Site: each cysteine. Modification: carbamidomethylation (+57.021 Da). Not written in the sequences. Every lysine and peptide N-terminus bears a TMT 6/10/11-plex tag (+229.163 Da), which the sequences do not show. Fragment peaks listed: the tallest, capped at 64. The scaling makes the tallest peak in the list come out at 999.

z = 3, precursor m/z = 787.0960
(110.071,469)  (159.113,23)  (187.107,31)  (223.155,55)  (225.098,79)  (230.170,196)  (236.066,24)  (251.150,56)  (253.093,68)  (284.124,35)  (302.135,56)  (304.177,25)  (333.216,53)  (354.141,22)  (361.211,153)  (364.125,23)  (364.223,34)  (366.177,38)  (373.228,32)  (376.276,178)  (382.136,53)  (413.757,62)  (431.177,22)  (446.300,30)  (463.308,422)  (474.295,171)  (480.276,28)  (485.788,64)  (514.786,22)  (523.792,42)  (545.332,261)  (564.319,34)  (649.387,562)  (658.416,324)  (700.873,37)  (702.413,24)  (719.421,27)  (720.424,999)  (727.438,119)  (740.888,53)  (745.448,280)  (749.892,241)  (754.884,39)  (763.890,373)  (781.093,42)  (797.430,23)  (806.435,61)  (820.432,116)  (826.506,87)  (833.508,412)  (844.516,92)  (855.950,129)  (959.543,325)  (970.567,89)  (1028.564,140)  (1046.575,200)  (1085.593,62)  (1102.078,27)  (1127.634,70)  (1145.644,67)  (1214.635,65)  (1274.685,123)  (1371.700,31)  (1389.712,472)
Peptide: MIALSVDSVEDHLAWSK
Match confidence: 99%
Modified residues: only the fixed ones | Formula: C100[13C]8H173N23[15N]2O31S | Theoretical neutral mass: 2358.2659 Da | Backbone bonds with an ion: 16 of 16 | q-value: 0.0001 | Source protein: Peroxiredoxin-6 (PRDX6, A0ABI7WE97) | Position in protein: 90-106 | Measured neutral mass: 2358.266 Da | Stretches of unproven order: none
Peak assignments:
(110.071,469)[immonium H]  (159.113,23)[internal SV-28]  (187.107,31)[internal SV]  (223.155,55)[y2-18(2+)]  (225.098,79)[internal DH-28]  (230.170,196)[intact tag]  (236.066,24)[n/a]  (251.150,56)[internal HL]  (253.093,68)[internal DH]  (284.124,35)[internal SVD-18]  (302.135,56)[internal SVD]  (304.177,25)[n/a]  (333.216,53)[a1]  (354.141,22)[n/a]  (361.211,153)[b1]  (364.125,23)[internal EDH-18]  (364.223,34)[n/a]  (366.177,38)[internal DHL]  (373.228,32)[n/a]  (376.276,178)[y1]  (382.136,53)[internal EDH]  (413.757,62)[n/a]  (431.177,22)[internal DSVE]  (446.300,30)[a2]  (463.308,422)[y2]  (474.295,171)[b2]  (480.276,28)[n/a]  (485.788,64)[y6(2+)]  (514.786,22)[n/a]  (523.792,42)[n/a]  (545.332,261)[b3]  (564.319,34)[n/a]  (649.387,562)[y3]  (658.416,324)[b4]  (700.873,37)[y10(2+)]  (702.413,24)[y4-18]  (719.421,27)[n/a]  (720.424,999)[y4]  (727.438,119)[b5-18]  (740.888,53)[n/a]  (745.448,280)[b5]  (749.892,241)[n/a]  (754.884,39)[b12-18(2+)]  (763.890,373)[b12(2+)]  (781.093,42)[p-18(3+)]  (797.430,23)[n/a]  (806.435,61)[n/a]  (820.432,116)[b13(2+)]  (826.506,87)[b6-18]  (833.508,412)[y5]  (844.516,92)[b6]  (855.950,129)[b14(2+)]  (959.543,325)[b7]  (970.567,89)[y6]  (1028.564,140)[b8-18]  (1046.575,200)[b8]  (1085.593,62)[y7]  (1102.078,27)[n/a]  (1127.634,70)[b9-18]  (1145.644,67)[b9]  (1214.635,65)[y8]  (1274.685,123)[b10]  (1371.700,31)[b11-18]  (1389.712,472)[b11]

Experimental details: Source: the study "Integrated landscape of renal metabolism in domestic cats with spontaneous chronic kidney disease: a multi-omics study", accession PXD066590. Sample source (organism): Felis catus. Recorded for this sample: material: kidney medulla. Digestion protease: trypsin. Instrument of acquisition: Orbitrap Fusion Lumos.